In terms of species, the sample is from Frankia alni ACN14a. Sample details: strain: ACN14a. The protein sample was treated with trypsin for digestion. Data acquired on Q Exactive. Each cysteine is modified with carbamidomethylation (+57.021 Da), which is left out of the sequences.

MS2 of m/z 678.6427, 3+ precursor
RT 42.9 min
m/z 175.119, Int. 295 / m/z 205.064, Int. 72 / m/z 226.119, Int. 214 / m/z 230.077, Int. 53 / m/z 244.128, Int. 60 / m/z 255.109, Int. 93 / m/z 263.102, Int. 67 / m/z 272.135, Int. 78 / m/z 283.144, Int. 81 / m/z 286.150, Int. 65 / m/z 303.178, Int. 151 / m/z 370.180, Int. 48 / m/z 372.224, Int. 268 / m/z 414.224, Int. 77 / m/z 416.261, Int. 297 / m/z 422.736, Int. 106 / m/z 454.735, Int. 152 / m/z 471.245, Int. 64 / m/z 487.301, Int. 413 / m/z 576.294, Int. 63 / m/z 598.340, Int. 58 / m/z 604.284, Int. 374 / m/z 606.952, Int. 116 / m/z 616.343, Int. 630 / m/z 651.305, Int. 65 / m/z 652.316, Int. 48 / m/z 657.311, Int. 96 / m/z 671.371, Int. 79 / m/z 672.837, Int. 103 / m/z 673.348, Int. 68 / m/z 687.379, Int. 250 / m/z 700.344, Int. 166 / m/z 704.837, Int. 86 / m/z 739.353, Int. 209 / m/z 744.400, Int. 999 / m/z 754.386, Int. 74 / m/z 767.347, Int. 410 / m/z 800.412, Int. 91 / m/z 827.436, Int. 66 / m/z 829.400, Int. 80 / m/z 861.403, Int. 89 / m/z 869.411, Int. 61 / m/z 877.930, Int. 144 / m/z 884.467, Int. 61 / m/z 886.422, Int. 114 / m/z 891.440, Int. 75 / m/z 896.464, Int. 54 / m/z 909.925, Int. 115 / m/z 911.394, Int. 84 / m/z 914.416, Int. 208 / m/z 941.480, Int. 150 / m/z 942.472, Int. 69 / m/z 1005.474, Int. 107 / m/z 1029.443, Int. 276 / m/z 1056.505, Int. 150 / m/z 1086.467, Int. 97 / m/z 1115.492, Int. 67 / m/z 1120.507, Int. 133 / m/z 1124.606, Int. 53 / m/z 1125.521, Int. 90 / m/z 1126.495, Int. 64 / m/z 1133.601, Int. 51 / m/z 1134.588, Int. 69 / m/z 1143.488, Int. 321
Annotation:
y1 175.119
int GM[+15.9949] 205.064
int DGG 230.077
b2-NH3 255.109
int FD 263.102
b2 272.135
y2-NH3 286.150
y2 303.178
y3 416.261
y4 487.301
b5 604.284
y5 616.343
parent-CH4SO+++ 657.311
y6 687.379
a6 739.353
y7 744.400
b6 767.347
y8-CH4SO 827.436
a7 886.422
y8 891.440
b7 914.416
y10-CH4SO 941.480
y10 1005.474
b8 1029.443
y11-CH4SO 1056.505
b9 1086.467
a10 1115.492
y11 1120.507
b10 1143.488
Call: DRFGQYFDGGM[+15.9949]GAEALQR [99%]
Bond coverage: 14 of 17 | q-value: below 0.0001 | Protein: DNA-directed RNA polymerase subunit beta' (rpoC, Q0RRS9) | Organism: Frankia alni | Observed mass: 2032.906 Da | Order not shown by the fragments: D1-R2, F3-Q5